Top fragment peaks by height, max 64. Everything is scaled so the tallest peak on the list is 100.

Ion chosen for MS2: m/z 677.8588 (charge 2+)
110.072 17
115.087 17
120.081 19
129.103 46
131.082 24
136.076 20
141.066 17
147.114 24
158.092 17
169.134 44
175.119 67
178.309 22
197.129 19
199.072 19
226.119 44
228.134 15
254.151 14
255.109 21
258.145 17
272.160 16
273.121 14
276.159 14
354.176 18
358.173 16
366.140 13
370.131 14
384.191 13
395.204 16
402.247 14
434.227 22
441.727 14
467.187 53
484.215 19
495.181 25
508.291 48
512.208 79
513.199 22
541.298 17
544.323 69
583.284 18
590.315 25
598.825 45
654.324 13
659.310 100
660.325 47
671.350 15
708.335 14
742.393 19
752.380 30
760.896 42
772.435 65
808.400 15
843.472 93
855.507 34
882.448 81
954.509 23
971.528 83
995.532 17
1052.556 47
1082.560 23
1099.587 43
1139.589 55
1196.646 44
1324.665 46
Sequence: [Carbamidomethyl]-TPQQALDAAVQR
Estimated probability: 0.85
Close rivals: anything else (0.15)
Elemental formula: C56H95N19O20
Monoisotopic mass: 1353.7001 Da
Explained intensity: 44%
Bonds covered: 10 of 11
Observed mass: 1353.703 Da
Peaks accounted for: y1 = 175.119 | y3 = 402.247 | y5 = 544.323 | y7 = 772.435 | y8 = 843.472 | y9 = 971.528 | y10 = 1099.587 | y11 = 1196.646 | y11++ = 598.825 | b3 = 384.191 | b5 = 583.284 | b8 = 882.448 | b10 = 1052.556 | y1-NH3 = 158.092 | y9-NH3 = 954.509 | y10-NH3 = 1082.560 | y10-H2O++ = 541.298 | y11-NH3++ = 590.315 | a1 = 131.082 | a2 = 228.134 | PQ internal = 226.119 | PQQ internal = 354.176

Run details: Digestion of the proteins employed trypsin. Mass spectrometer: Orbitrap Fusion Lumos. Fragmentation method: HCD.